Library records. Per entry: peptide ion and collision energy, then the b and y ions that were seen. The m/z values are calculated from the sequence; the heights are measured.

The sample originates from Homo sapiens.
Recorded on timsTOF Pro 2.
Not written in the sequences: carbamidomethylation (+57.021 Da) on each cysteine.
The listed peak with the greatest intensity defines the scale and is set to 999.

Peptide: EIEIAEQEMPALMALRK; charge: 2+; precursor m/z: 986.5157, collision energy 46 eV
<peaks>
372.18 / 999 b3
485.26 / 343 b4
556.30 / 338 b5
685.34 / 512 b6
899.55 / 502 y8
942.44 / 422 b8
1030.59 / 194 y9
1159.63 / 253 y10
1287.69 / 408 y11
</peaks>

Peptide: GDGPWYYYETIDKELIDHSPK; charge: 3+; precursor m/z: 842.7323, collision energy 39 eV
<peaks>
230.08 / 554 b3
244.17 / 338 y2
327.13 / 354 b4
331.20 / 432 y3
468.26 / 487 y4
469.75 / 548 y8^2+
513.21 / 222 b5
533.80 / 583 y9^2+
583.28 / 200 y5
591.31 / 406 y10^2+
647.85 / 300 y11^2+
676.27 / 171 b6
696.37 / 393 y6
698.38 / 293 y12^2+
762.90 / 290 y13^2+
809.45 / 412 y7
839.34 / 158 b7
844.43 / 268 y14^2+
925.96 / 999 y15^2+
938.49 / 248 y8
1002.40 / 84 b8
1007.49 / 551 y16^2+
1066.59 / 219 y9
1100.53 / 412 y17^2+
1149.06 / 367 y18^2+
1177.57 / 193 y19^2+
1294.70 / 361 y11
1524.79 / 161 y13
</peaks>

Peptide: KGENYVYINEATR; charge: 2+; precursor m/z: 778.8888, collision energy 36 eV
<peaks>
347.20 / 825 y3
476.25 / 999 y4
691.34 / 505 b6
703.37 / 558 y6
866.44 / 541 y7
965.51 / 594 y8
1428.68 / 289 y12
</peaks>

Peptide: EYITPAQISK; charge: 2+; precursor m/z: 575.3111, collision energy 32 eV
<peaks>
293.11 / 477 b2
347.23 / 507 y3
406.20 / 468 b3
475.29 / 689 y4
507.24 / 413 b4
546.32 / 468 y5
643.38 / 999 y6
744.43 / 827 y7
857.51 / 438 y8
916.48 / 423 b8
1003.51 / 404 b9
1020.57 / 389 y9
</peaks>

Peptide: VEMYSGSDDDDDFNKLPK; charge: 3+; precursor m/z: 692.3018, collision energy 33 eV
<peaks>
244.17 / 864 y2
357.25 / 666 y3
360.16 / 369 b3
485.34 / 921 y4
599.39 / 241 y5
661.30 / 383 y11^2+
733.33 / 949 y13^2+
746.46 / 595 y6
776.84 / 319 y14^2+
858.37 / 900 y15^2+
861.48 / 404 y7
923.89 / 772 y16^2+
988.41 / 999 y17^2+
1091.54 / 539 y9
1206.56 / 369 y10
</peaks>

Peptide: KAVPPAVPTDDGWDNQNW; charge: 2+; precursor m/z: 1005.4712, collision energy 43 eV
<peaks>
299.21 / 367 b3
447.20 / 367 y3
561.24 / 211 y4
564.35 / 363 b6
663.42 / 999 b7
760.47 / 237 b8
861.52 / 488 b9
976.55 / 430 b10
1034.40 / 475 y8
1334.67 / 246 b13
1347.52 / 246 y11
</peaks>

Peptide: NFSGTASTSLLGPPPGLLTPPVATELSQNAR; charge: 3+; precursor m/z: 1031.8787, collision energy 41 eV
<peaks>
488.26 / 225 y4
507.22 / 215 b5
575.29 / 274 y5
578.26 / 52 b6
593.31 / 492 y11^2+
641.84 / 999 y12^2+
688.37 / 215 y6
692.36 / 243 y13^2+
748.91 / 274 y14^2+
766.34 / 256 b8
817.42 / 199 y7
853.37 / 210 b9
882.49 / 106 y17^2+
918.46 / 251 y8
931.01 / 205 y18^2+
966.45 / 230 b10
979.54 / 323 y19^2+
989.50 / 166 y9
1008.05 / 463 y20^2+
1064.59 / 191 y21^2+
1079.54 / 137 b11
1121.13 / 173 y22^2+
1136.56 / 233 b12
1185.62 / 269 y11
1215.17 / 450 y24^2+
1233.61 / 145 b13
1258.69 / 184 y25^2+
1282.68 / 160 y12
1294.21 / 352 y26^2+
1383.72 / 132 y13
1597.82 / 277 b17
1609.89 / 194 y15
</peaks>

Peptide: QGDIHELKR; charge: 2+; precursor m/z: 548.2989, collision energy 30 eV
<peaks>
301.11 / 390 b3
416.30 / 652 y3
545.34 / 595 y4
682.40 / 666 y5
795.48 / 482 y6
910.51 / 687 y7
967.53 / 999 y8
</peaks>

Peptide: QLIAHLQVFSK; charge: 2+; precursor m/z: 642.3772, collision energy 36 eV
<peaks>
234.14 / 706 y2
242.15 / 999 b2
355.23 / 557 b3
381.21 / 840 y3
480.28 / 43 y4
563.33 / 293 b5
608.34 / 399 y5
676.41 / 653 b6
721.42 / 230 y6
804.47 / 519 b7
858.48 / 490 y7
903.54 / 216 b8
929.52 / 577 y8
1042.60 / 413 y9
1050.61 / 451 b9
1137.64 / 538 b10
</peaks>

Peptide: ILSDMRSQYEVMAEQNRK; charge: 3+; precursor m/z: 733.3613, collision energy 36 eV
<peaks>
417.26 / 458 y3
545.32 / 532 y4
612.29 / 999 b10^2+
634.31 / 578 y10^2+
661.82 / 486 b11^2+
674.36 / 394 y5
716.38 / 875 b6
727.34 / 788 b12^2+
745.40 / 578 y6
876.44 / 898 y7
885.42 / 422 y14^2+
986.45 / 509 y16^2+
1043.00 / 701 y17^2+
1104.55 / 270 y9
1223.57 / 362 b10
1267.61 / 417 y10
1482.70 / 399 y12
</peaks>

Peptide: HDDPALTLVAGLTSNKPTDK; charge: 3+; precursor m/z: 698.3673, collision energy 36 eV
<peaks>
253.09 / 265 b2
432.22 / 484 b8^2+
445.73 / 960 y8^2+
481.75 / 665 b9^2+
517.27 / 488 b10^2+
530.79 / 549 y10^2+
536.21 / 722 b5
545.78 / 711 b11^2+
566.30 / 765 y11^2+
615.84 / 999 y12^2+
649.29 / 669 b6
672.38 / 734 y13^2+
696.36 / 250 b14^2+
702.38 / 346 y6
750.34 / 380 b7
789.41 / 181 y7
863.43 / 964 b8
863.49 / 788 y17^2+
890.46 / 503 y8
921.00 / 430 y18^2+
962.49 / 519 b9
1003.54 / 353 y9
1060.56 / 396 y10
1090.55 / 200 b11
1131.60 / 319 y11
1203.64 / 127 b12
1230.67 / 242 y12
</peaks>

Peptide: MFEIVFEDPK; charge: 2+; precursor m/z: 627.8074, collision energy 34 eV
<peaks>
244.17 / 599 y2
279.12 / 604 b2
359.19 / 657 y3
408.16 / 742 b3
488.24 / 401 y4
635.30 / 491 y5
734.37 / 721 y6
847.46 / 769 y7
976.50 / 999 y8
1123.57 / 449 y9
</peaks>

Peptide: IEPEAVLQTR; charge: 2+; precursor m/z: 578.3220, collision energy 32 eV
<peaks>
243.13 / 77 b2
404.23 / 695 y3
517.31 / 285 y4
616.38 / 420 y5
639.33 / 280 b6
687.41 / 676 y6
752.42 / 594 b7
816.46 / 999 y7
913.51 / 820 y8
1042.55 / 352 y9
</peaks>